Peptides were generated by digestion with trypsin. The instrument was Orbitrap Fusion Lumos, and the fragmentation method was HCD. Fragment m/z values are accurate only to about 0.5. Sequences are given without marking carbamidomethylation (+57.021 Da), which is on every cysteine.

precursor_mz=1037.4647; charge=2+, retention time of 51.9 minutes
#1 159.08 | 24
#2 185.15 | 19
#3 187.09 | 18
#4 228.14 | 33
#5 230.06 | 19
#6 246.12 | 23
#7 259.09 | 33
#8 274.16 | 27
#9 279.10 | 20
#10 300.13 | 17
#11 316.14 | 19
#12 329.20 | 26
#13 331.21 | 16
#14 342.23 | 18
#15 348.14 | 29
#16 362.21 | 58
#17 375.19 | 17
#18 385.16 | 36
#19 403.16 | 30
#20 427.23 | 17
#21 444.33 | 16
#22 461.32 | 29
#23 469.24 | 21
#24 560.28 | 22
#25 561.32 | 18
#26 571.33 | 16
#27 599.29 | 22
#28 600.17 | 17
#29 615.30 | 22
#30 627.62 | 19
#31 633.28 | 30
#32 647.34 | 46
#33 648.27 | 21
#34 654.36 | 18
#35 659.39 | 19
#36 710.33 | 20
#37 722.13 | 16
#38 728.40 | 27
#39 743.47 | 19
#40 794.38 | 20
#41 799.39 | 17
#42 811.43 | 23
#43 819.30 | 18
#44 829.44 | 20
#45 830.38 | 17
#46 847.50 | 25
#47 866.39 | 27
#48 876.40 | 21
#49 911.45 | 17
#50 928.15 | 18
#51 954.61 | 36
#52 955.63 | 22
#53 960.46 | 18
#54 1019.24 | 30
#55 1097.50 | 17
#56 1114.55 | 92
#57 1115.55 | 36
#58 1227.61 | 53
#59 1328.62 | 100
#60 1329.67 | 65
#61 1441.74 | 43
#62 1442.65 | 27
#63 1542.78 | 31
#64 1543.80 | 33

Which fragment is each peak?
362.21	y3
461.32	y4
647.34	y6
794.38	y7
954.61	y8
1114.55	y9
1227.61	y10
1328.62	y11
1441.74	y12
1542.78	y13
274.16	b3
403.16	b4
633.28	b6
847.50	b8
960.46	b9
444.33	y4-NH3
1097.50	y9-NH3
385.16	b4-H2O
615.30	b6-H2O
728.40	b7-H2O
829.44	b8-H2O
246.12	a3
375.19	a4
648.27	y6 M+1
955.63	y8 M+1
1115.55	y9 M+1
1329.67	y11 M+1
1442.65	y12 M+1
1543.80	y13 M+1

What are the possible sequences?
SGEEETLTLCCFGEVSQK - confident

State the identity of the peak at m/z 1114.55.
The peak at m/z 1114.55 is y9: the last 9 residues (CCFGEVSQK), charge 1+.

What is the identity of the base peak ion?
The ion at m/z 1328.62 is y11, corresponding to the last 11 residues (TLCCFGEVSQK), charge 1+.